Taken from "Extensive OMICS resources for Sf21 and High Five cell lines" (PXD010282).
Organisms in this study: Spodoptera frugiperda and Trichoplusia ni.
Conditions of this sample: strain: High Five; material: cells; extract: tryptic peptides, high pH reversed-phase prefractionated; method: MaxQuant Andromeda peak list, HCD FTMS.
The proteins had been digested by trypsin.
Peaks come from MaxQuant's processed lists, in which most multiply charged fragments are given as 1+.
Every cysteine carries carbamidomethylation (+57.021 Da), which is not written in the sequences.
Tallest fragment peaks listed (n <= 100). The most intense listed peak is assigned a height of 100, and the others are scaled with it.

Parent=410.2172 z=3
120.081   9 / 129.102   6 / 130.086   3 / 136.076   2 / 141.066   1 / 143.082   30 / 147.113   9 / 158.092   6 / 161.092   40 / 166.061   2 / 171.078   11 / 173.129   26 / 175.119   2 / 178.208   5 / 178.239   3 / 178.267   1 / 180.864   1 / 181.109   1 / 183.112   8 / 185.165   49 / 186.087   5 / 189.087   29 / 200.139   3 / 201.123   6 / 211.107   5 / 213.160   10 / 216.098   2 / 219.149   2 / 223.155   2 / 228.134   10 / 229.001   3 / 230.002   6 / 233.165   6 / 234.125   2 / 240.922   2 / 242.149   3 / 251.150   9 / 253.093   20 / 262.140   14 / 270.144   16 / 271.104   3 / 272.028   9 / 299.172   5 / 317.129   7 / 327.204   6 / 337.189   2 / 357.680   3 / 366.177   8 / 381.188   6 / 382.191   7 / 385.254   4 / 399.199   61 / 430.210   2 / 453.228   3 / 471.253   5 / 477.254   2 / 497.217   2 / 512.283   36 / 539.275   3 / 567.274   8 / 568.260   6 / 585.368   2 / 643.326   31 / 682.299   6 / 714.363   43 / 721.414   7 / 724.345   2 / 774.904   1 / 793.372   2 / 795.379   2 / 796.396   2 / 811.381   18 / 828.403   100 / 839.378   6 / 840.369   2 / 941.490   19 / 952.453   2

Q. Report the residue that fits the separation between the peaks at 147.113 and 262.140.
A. The residue mass of aspartate (D) is 115.027, which matches the gap of 115.027.

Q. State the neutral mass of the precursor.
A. The expression (m/z − 1.00728) × 3 evaluates to 1227.630 Da.

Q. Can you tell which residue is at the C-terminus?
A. Lysine [K].

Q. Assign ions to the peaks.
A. 129.102 (y(1)-18) | 130.086 (y(1)-17) | 147.113 (y(1)) | 158.092 (int. NA-28) | 161.092 (a(2)) | 171.078 (b(2)-18) | 173.129 (int. TV-28) | 183.112 (int. TV-18) | 185.165 (int. VI-28) | 186.087 (int. NA) | 189.087 (b(2)) | 200.139 (int. IN-28) | 201.123 (int. TV) | 213.160 (int. VI) | 223.155 (int. LH-28) | 228.134 (int. IN) | 251.150 (int. LH) | 253.093 (int. HD) | 262.140 (y(2)) | 270.144 (b(3)-18) | 299.172 (int. INA) | 317.129 (int. NAM) | 327.204 (int. VIN) | 357.680 (y(6)^2+) | 366.177 (int. LHD) | 381.188 (y(3)-18) | 382.191 (int. MLH) | 399.199 (y(3)) | 430.210 (int. INAM) | 453.228 (int. AMLH) | 471.253 (y(8)^2+) | 497.217 (int. MLHD) | 512.283 (y(4)) | 643.326 (y(5)) | 714.363 (y(6)) | 811.381 (y(7)-17) | 828.403 (y(7)) | 941.490 (y(8))

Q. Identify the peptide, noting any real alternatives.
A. STVINAMLHDK
P(correct): 99%
Also possible: -

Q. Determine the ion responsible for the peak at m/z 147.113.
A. m/z 147.113 is identified as y(1), representing the last residue (K), charge 1+.